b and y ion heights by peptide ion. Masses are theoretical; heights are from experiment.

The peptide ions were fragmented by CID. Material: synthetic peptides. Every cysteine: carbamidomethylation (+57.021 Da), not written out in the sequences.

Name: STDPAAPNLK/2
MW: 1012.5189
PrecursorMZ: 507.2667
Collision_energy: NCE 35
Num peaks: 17
189.087 14 b2
260.197 4 y2
304.114 31 b3
355.713 72 y7^2
374.240 1 y3
401.167 4 b4
413.227 56 y8^2
463.751 10 y9^2
471.293 46 y4
472.204 20 b5
542.330 12 y5
543.241 40 b6
613.367 8 y6
640.294 2 b7
710.420 100 y7
825.446 58 y8
867.421 6 b9

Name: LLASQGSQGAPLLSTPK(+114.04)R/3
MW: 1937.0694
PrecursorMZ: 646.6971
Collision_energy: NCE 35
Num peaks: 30
227.175 8 b2
298.213 7 b3
351.698 1 y5^2
385.245 3 b4
408.240 10 y6^2
417.257 7 y2
513.303 51 b5
514.310 66 y3
548.827 9 y9^2
570.325 5 b6
577.338 8 y10^2
615.357 21 y4
641.367 2 y11^2
657.357 3 b7
684.883 10 y12^2
702.389 38 y5
713.394 42 y13^2
777.423 10 y14^2
785.415 14 b8
815.473 8 y6
820.939 32 y15^2
842.437 5 b9
856.458 100 y16^2
882.486 3 b17^2
913.000 4 y17^2
913.474 29 b10
928.557 11 y7
1025.610 7 y8
1123.611 10 b12
1236.695 3 b13

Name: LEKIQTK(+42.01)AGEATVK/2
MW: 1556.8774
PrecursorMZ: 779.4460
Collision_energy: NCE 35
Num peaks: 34
243.134 2 b2
246.181 3 y2
338.187 1 y7^2
347.229 6 y3
371.229 16 b3
418.266 13 y4
473.764 1 y9^2
477.785 1 b8^2
484.313 44 b4
537.793 3 y10^2
547.309 8 y5
594.335 8 y11^2
604.330 39 y6
606.335 4 b11^2
612.372 13 b5
656.859 5 b12^2
658.383 100 y12^2
675.367 50 y7
706.393 7 b13^2
713.419 20 b6
722.904 15 y13^2
845.473 30 y8
883.525 19 b7
946.520 67 y9
954.562 25 b8
1011.583 4 b9
1074.579 100 y10
1140.626 17 b10
1187.663 76 y11
1211.663 11 b11
1312.711 8 b12
1315.758 5 y12
1411.779 12 b13
1444.801 1 y13

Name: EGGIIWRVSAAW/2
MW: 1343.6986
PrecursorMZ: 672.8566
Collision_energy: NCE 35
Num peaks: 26
205.097 11 y1
244.093 3 b3
276.134 16 y2
347.171 6 y3
357.177 9 b4
434.203 5 y4
456.259 2 b8^2
470.261 10 b5
494.772 3 y8^2
499.775 2 b9^2
533.272 6 y5
535.293 6 b10^2
551.314 3 y9^2
570.812 21 b11^2
579.825 3 y10^2
608.335 13 y11^2
656.340 13 b6
689.373 19 y6
812.441 9 b7
875.452 100 y7
911.510 12 b8
988.536 34 y8
998.542 21 b9
1069.579 22 b10
1101.620 5 y9
1140.616 36 b11

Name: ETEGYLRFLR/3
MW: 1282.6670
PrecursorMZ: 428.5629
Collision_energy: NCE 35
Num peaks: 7
296.190 14 y4^2
352.732 91 y5^2
417.162 27 b4
434.264 12 y6^2
435.271 7 y3
462.774 100 y7^2
527.296 26 y8^2